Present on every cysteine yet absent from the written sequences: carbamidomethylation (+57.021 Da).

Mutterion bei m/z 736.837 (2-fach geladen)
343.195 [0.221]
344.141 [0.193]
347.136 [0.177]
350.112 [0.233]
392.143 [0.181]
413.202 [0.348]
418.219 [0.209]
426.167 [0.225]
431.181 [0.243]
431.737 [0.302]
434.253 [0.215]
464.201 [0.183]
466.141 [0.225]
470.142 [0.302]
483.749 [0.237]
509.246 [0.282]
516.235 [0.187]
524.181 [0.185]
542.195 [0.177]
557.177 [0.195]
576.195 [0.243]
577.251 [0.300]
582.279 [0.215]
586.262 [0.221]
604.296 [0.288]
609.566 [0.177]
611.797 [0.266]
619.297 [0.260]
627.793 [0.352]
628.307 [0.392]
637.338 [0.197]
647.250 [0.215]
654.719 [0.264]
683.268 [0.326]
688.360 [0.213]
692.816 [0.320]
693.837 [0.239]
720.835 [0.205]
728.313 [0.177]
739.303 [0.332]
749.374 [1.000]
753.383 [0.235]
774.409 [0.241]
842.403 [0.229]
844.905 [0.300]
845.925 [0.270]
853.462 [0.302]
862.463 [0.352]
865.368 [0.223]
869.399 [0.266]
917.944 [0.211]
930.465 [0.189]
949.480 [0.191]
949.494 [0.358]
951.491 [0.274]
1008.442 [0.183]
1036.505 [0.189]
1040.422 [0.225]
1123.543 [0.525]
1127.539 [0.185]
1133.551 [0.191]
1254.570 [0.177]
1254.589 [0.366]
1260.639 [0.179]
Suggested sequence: SMMSSSIWESLSK, 99%
Elemental formula: C62H101N15O22S2
Monoisotopic mass: 1471.6687 Da
Matched intensity: 27%
Observed mass: 1471.659 Da
Residues whose order the peaks leave open: S1-M2, W8-E9, S10-K13
Interpreted peaks:
| m/z | ion |
|---|---|
| 434.253 | y4 |
| 749.374 | y6 |
| 862.463 | y7 |
| 431.737 | y7^2+ |
| 949.494 | y8 |
| 1036.505 | y9 |
| 1123.543 | y10 |
| 1254.589 | y11 |
| 627.793 | y11^2+ |
| 350.112 | b3 |
| 524.181 | b5 |
| 619.297 | y11-17^2+ |
| 728.313 | precursor-17^2+ |

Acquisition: Recorded for this sample: organism: Macaca fascicularis; material: sperm. The digestion used trypsin. Spectra were acquired on timsTOF Pro.